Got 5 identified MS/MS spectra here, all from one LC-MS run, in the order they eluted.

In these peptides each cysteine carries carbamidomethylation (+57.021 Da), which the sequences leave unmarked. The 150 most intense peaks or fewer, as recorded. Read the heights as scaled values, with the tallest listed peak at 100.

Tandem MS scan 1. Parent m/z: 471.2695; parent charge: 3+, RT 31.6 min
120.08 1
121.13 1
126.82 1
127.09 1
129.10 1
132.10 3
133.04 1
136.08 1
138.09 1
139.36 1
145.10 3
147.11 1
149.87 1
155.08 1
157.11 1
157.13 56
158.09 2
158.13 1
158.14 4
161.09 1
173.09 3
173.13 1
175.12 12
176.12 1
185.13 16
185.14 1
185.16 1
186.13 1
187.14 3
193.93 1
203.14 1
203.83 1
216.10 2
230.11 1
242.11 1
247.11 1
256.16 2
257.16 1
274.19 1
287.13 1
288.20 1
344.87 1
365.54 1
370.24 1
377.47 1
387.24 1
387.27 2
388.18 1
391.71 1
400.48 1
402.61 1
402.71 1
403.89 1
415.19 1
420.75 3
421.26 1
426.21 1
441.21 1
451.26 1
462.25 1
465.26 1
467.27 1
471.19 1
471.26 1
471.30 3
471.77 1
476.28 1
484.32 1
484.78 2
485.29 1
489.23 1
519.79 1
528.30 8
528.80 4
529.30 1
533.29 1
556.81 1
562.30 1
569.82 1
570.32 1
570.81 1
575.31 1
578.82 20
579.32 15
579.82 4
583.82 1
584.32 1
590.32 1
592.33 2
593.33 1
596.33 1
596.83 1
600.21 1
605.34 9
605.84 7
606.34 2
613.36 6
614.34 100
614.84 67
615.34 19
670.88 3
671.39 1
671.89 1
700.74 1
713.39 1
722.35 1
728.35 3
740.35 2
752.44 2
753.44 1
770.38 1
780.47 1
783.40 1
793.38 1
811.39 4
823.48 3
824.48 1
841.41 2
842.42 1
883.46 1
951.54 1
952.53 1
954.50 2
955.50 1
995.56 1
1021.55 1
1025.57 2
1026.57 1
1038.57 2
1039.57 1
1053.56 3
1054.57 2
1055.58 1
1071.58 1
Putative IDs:
1) AIATSQARPELVR, probability 0.99
Peak assignments:
* 175.12 = y1+
* 274.19 = y2+
* 387.27 = y3+
* 613.36 = y5+
* 420.75 = y7++
* 484.78 = y8++
* 528.30 = y9++
* 578.82 = y10++
* 614.34 = y11++
* 670.88 = y12++
* 185.13 = b2+
* 256.16 = b3+
* 157.11 = y1-H2O+
* 158.09 = y1-NH3+
* 257.16 = y2-NH3+
* 370.24 = y3-NH3+
* 596.33 = y5-NH3+
* 752.44 = y6-NH3+
* 823.48 = y7-NH3+
* 951.54 = y8-NH3+
* 476.28 = y8-NH3++
* 1038.57 = y9-NH3+
* 519.79 = y9-NH3++
* 605.34 = y11-H2O++
* 391.71 = b8-NH3++
* 157.13 = a2+
* 145.10 = internal AT-CO
* 155.08 = internal AT-H2O
* 173.09 = internal AT
* 216.10 = internal SQ
* 287.13 = internal SQA
* 388.18 = internal ATSQ
* 158.14 = a2+ M+1
* 176.12 = y1+ M+1
* 186.13 = b2+ M+1
* 421.26 = y7++ M+1
* 485.29 = y8++ M+1
* 528.80 = y9++ M+1
* 529.30 = y9++ M+2
* 579.32 = y10++ M+1
* 579.82 = y10++ M+2
* 605.84 = y11-H2O++ M+1
* 606.34 = y11-H2O++ M+2
* 614.84 = y11++ M+1
* 615.34 = y11++ M+2
* 671.39 = y12++ M+1
* 671.89 = y12++ M+2
* 753.44 = y6-NH3+ M+1
* 824.48 = y7-NH3+ M+1
* 952.53 = y8-NH3+ M+1
* 1039.57 = y9-NH3+ M+1

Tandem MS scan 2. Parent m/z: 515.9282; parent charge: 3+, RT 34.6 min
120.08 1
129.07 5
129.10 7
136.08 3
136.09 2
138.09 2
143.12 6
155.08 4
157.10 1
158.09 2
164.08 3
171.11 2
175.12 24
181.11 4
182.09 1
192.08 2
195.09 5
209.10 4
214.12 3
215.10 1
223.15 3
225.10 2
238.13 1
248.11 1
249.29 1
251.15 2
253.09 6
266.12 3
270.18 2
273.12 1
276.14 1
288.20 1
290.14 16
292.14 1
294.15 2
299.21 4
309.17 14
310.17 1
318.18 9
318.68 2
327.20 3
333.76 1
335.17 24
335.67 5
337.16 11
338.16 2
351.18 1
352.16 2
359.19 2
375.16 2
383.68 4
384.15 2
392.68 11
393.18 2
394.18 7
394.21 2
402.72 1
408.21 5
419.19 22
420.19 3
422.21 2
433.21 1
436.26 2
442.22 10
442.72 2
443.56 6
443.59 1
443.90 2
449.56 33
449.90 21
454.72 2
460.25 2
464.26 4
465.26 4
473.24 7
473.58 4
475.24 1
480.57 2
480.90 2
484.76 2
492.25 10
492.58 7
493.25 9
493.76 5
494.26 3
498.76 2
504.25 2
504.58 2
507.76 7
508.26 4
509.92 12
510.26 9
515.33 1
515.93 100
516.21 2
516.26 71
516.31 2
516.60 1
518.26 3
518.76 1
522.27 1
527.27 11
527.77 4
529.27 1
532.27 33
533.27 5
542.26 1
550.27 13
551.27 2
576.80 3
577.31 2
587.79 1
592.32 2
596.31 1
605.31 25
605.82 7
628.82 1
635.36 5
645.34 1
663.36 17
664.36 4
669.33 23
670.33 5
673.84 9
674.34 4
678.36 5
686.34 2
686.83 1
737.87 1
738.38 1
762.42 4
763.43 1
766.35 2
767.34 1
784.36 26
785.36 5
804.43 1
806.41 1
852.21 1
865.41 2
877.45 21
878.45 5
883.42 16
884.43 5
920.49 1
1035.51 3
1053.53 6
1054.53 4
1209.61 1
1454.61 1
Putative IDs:
1) AGAHGVGIVDHIEDR, probability 0.99
Peak assignments:
* 175.12 = y1+
* 290.14 = y2+
* 419.19 = y3+
* 532.27 = y4+
* 669.33 = y5+
* 335.17 = y5++
* 784.36 = y6+
* 392.68 = y6++
* 883.42 = y7+
* 442.22 = y7++
* 498.76 = y8++
* 1053.53 = y9+
* 527.27 = y9++
* 576.80 = y10++
* 1209.61 = y11+
* 605.31 = y11++
* 673.84 = y12++
* 449.56 = y12+++
* 473.24 = y13+++
* 737.87 = y14++
* 492.25 = y14+++
* 129.07 = b2+
* 337.16 = b4+
* 394.18 = b5+
* 550.27 = b7+
* 663.36 = b8+
* 762.42 = b9+
* 877.45 = b10+
* 507.76 = b11++
* 628.82 = b13++
* 686.34 = b14++
* 158.09 = y1-NH3+
* 273.12 = y2-NH3+
* 766.35 = y6-H2O+
* 767.34 = y6-NH3+
* 383.68 = y6-H2O++
* 865.41 = y7-H2O+
* 433.21 = y7-H2O++
* 1035.51 = y9-H2O+
* 518.26 = y9-H2O++
* 596.31 = y11-H2O++
* 182.09 = b3-H2O+
* 475.24 = b6-H2O+
* 645.34 = b8-H2O+
* 309.17 = a4+
* 522.27 = a7+
* 635.36 = a8+
* 509.92 = prec-H2O+++
* 515.93 = prec+++
* 129.10 = internal GV-CO
* 143.12 = internal GI-CO
* 157.10 = internal GV
* 171.11 = internal GI
* 181.11 = internal AH-CO
* 195.09 = internal HG
* 209.10 = internal AH
* 214.12 = internal GVG
* 215.10 = internal VD
* 223.15 = internal HI-CO
* 225.10 = internal DH-CO
* 251.15 = internal HI
* 253.09 = internal DH
* 266.12 = internal GAH
* 270.18 = internal VGI
* 294.15 = internal HGV
* 327.20 = internal GVGI
* 351.18 = internal HGVG
* 352.16 = internal VDH
* 310.17 = a4+ M+1
* 335.67 = y5++ M+1
* 338.16 = b4+ M+1
* 393.18 = y6++ M+1
* 420.19 = y3+ M+1
* 442.72 = y7++ M+1
* 449.90 = y12+++ M+1
* 473.58 = y13+++ M+1
* 492.58 = y14+++ M+1
* 508.26 = b11++ M+1
* 510.26 = prec-H2O+++ M+1
* 516.26 = prec+++ M+1
* 516.60 = prec+++ M+2
* 518.76 = y9-H2O++ M+1
* 527.77 = y9++ M+1
* 533.27 = y4+ M+1
* 551.27 = b7+ M+1
* 577.31 = y10++ M+1
* 605.82 = y11++ M+1
* 664.36 = b8+ M+1
* 670.33 = y5+ M+1
* 674.34 = y12++ M+1
* 686.83 = b14++ M+1
* 785.36 = y6+ M+1
* 878.45 = b10+ M+1
* 884.43 = y7+ M+1
* 1054.53 = y9+ M+1

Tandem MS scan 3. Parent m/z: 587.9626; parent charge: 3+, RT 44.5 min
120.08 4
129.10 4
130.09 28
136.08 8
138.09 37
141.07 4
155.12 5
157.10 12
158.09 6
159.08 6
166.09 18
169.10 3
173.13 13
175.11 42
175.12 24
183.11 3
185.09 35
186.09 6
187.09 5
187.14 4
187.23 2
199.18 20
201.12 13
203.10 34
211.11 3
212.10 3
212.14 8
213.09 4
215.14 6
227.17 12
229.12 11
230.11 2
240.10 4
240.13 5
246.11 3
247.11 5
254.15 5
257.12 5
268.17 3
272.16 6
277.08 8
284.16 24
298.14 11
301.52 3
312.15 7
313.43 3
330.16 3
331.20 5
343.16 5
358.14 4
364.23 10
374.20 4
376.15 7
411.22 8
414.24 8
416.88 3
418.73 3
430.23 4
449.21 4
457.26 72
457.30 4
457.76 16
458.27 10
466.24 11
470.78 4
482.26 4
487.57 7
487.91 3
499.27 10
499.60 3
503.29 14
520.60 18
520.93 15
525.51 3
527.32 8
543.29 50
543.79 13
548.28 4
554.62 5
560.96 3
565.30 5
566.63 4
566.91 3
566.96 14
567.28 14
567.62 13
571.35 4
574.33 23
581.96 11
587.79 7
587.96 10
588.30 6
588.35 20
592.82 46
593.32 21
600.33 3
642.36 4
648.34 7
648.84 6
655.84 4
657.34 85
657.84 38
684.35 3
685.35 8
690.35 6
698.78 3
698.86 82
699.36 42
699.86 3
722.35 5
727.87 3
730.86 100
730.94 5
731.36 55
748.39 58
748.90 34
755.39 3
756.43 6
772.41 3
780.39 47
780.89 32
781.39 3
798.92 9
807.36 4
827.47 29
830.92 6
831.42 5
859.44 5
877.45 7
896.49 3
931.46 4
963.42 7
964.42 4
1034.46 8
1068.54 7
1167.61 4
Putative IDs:
1) TTVM[Oxidation]EVGDGERLPSVR, probability 0.99
Peak assignments:
* 175.12 = y1+
* 571.35 = y5+
* 364.23 = y6++
* 457.26 = y8++
* 543.29 = y10++
* 592.82 = y11++
* 657.34 = y12++
* 730.86 = y13++
* 487.57 = y13+++
* 780.39 = y14++
* 520.60 = y14+++
* 830.92 = y15++
* 203.10 = b2+
* 449.21 = b4+
* 158.09 = y1-NH3+
* 896.49 = y8-NH3+
* 1068.54 = y10-NH3+
* 1167.61 = y11-NH3+
* 648.34 = y12-H2O++
* 698.86 = y13-CH4SO++
* 748.39 = y14-CH4SO++
* 798.92 = y15-CH4SO++
* 185.09 = b2-H2O+
* 284.16 = b3-H2O+
* 175.11 = a2+
* 566.63 = prec-CH4SO+++
* 581.96 = prec-H2O+++
* 587.96 = prec+++
* 129.10 = internal VG-CO
* 157.10 = internal VG
* 173.13 = internal TV-CO
* 183.11 = internal TV-H2O
* 201.12 = internal TV
* 211.11 = internal EV-H2O
* 229.12 = internal EV
* 247.11 = internal VM[Oxidation]
* 277.08 = internal M[Oxidation]E
* 358.14 = internal VM[Oxidation]E-H2O
* 376.15 = internal VM[Oxidation]E
* 457.76 = y8++ M+1
* 458.27 = y8++ M+2
* 487.91 = y13+++ M+1
* 520.93 = y14+++ M+1
* 543.79 = y10++ M+1
* 588.30 = prec+++ M+1
* 593.32 = y11++ M+1
* 648.84 = y12-H2O++ M+1
* 657.84 = y12++ M+1
* 699.36 = y13-CH4SO++ M+1
* 699.86 = y13-CH4SO++ M+2
* 731.36 = y13++ M+1
* 748.90 = y14-CH4SO++ M+1
* 780.89 = y14++ M+1
* 781.39 = y14++ M+2
* 831.42 = y15++ M+1

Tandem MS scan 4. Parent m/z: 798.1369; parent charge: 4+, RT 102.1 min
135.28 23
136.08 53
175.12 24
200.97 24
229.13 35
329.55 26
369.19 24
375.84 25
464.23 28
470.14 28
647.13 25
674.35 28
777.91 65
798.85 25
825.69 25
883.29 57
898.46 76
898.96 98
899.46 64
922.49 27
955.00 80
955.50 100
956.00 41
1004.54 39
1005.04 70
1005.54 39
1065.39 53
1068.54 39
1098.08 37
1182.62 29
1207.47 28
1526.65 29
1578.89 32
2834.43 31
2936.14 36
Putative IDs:
1) M[Oxidation]PCAEDYLSVVLNQLCVLHEKTPVSDR, probability 0.90
Peak assignments:
* 175.12 = y1+
* 674.35 = y6+
* 1068.54 = y9+
* 898.46 = y15++
* 955.00 = y16++
* 1004.54 = y17++
* 883.29 = b7+
* 1065.39 = b9-H2O+
* 136.08 = Imm-Y
* 898.96 = y15++ M+1
* 899.46 = y15++ M+2
* 955.50 = y16++ M+1
* 956.00 = y16++ M+2
* 1005.04 = y17++ M+1
* 1005.54 = y17++ M+2

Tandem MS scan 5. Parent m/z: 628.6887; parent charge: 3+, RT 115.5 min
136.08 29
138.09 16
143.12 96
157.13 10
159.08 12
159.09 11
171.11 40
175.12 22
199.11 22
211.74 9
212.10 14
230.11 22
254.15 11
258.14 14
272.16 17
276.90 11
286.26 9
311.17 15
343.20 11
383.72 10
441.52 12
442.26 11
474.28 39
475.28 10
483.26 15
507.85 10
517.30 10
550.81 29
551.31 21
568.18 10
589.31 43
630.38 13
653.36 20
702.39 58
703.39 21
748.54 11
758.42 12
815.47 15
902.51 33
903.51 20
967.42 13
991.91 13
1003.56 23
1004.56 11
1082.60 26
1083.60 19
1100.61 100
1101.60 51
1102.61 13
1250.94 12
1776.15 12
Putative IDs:
1) AVSALAGTLPTSLIDWLR, probability 0.99
Peak assignments:
* 175.12 = y1+
* 474.28 = y3+
* 589.31 = y4+
* 702.39 = y5+
* 815.47 = y6+
* 902.51 = y7+
* 1003.56 = y8+
* 1100.61 = y9+
* 550.81 = y9++
* 171.11 = b2+
* 258.14 = b3+
* 442.26 = b5+
* 1082.60 = y9-H2O+
* 311.17 = b4-H2O+
* 653.36 = b8-H2O+
* 143.12 = a2+
* 159.08 = internal SA
* 199.11 = internal PT
* 212.10 = internal AGT-H2O
* 230.11 = internal AGT
* 254.15 = internal SAL-H2O
* 272.16 = internal SAL
* 343.20 = internal SALA
* 159.09 = Imm-W
* 475.28 = y3+ M+1
* 551.31 = y9++ M+1
* 703.39 = y5+ M+1
* 903.51 = y7+ M+1
* 1004.56 = y8+ M+1
* 1083.60 = y9-H2O+ M+1
* 1101.60 = y9+ M+1
* 1102.61 = y9+ M+2

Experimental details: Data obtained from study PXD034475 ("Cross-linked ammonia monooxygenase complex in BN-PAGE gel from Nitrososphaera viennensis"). The biological source of the sample is Nitrososphaera viennensis EN76. Sample details: strain: EN76; material: membrane protein complex (ammonia monooxygenase band); treatment: DSSO cross-linking; medium: freshwater medium with ammonium chloride and pyruvate, continuous culture; extract: DDM membrane extract, BN-PAGE band 7. Digest: trypsin. Instrument used: Q Exactive HF. Fragmentation used: HCD.